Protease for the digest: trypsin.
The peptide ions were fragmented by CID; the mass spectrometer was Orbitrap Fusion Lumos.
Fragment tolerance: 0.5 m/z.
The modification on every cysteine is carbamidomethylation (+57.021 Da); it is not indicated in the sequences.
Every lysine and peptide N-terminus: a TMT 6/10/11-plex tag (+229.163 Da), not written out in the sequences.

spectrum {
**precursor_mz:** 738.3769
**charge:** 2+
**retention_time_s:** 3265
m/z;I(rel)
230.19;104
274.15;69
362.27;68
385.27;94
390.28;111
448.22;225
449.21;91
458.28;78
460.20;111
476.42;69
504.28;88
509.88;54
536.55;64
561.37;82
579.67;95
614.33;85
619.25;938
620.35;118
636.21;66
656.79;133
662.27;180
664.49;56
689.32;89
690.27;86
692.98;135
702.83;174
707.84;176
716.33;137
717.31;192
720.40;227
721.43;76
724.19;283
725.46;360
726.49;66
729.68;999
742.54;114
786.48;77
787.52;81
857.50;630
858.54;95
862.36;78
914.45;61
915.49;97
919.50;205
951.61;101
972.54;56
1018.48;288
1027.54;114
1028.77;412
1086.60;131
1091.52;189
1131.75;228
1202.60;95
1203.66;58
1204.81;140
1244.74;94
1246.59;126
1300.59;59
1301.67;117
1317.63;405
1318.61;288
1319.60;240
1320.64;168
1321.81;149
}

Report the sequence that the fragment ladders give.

The neutral mass of the precursor (m/z 738.3769, 2+) is 1474.739 Da.

y ladder, read from the C-terminal end, beginning with water plus a proton (19.018):
y(n) 458.28: +439.26 = a gap that this step does not resolve
y(n) 614.33: +156.05 = a gap (could be R, or G + V, in either order)
y(n) 742.54: +128.21 = Q
y(n) 857.50: +114.96 = D
y(n) 972.54: +115.04 = D
y(n) 1086.60: +114.06 = N
The gap from the last y ion to the whole peptide (MH+) is 389.15, which corresponds to C(+57.02) with the terminal +229.16

The b series is read from the N-terminus and starts from a proton (1.007):
b1 390.28: +389.27 = C(+57.02) with the terminal +229.16
b2 504.28: +114.00 = N
b3 619.25: +114.97 = D
b5 862.36: +243.11 = a gap (could be D + Q, or E + N, or G + W, or R + S, in either order)
b6 919.50: +57.14 = G
b7 1018.48: +98.98 = V
b8 1131.75: +113.27 = L/I
b9 1244.74: +112.99 = L/I
b10 1301.67: +56.93 = G
Subtract the last b ion from the whole peptide (MH+, less water): 156.07 = R

The matched peptide reads CNDDQGVLLGR and has a calculated mass of 1474.740 Da. The ladders do not distinguish L from I.

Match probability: 0.99
Interpreted peaks:
a1+	362.27
b1+	390.28
y4+	458.28
a2+	476.42
b2+	504.28
y6+	614.33
b3+	619.25
b3+ isotope	620.35
b4-H2O+	716.33
b4-NH3+	717.31
y7-NH3+	725.46
y7-NH3+ isotope	726.49
parent-H2O++	729.68
y7+	742.54
y8+	857.50
y8+ isotope	858.54
b5+	862.36
b6+	919.50
y9+	972.54
b7+	1018.48
y10+	1086.60
b8+	1131.75
b9+	1244.74
b10+	1301.67